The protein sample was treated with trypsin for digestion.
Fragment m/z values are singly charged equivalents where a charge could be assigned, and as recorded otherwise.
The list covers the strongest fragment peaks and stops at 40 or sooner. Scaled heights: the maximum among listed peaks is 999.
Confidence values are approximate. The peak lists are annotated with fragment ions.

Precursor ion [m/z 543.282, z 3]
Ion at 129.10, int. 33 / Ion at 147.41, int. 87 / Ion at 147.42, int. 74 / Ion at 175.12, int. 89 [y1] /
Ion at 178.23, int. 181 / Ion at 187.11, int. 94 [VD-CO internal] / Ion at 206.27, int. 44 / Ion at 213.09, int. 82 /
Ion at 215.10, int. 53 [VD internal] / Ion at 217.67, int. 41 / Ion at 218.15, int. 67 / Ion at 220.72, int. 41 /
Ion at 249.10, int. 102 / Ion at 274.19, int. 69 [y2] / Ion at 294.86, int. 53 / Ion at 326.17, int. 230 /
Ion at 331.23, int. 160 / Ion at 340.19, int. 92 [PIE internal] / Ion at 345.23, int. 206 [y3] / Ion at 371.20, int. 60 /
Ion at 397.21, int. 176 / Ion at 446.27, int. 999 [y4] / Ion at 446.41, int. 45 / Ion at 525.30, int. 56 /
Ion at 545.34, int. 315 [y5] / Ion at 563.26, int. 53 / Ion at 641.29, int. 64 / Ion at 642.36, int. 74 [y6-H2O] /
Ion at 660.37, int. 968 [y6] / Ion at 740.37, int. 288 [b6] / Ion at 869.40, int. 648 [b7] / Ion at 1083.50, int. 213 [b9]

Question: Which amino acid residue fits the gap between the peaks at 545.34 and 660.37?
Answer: Measured gap 115.03 versus residue mass 115.03: a match to aspartate (D).

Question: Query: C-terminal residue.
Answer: Arginine (R).

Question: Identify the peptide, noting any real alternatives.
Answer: VPIEWDEVDVTAVR
Est. probability: 99%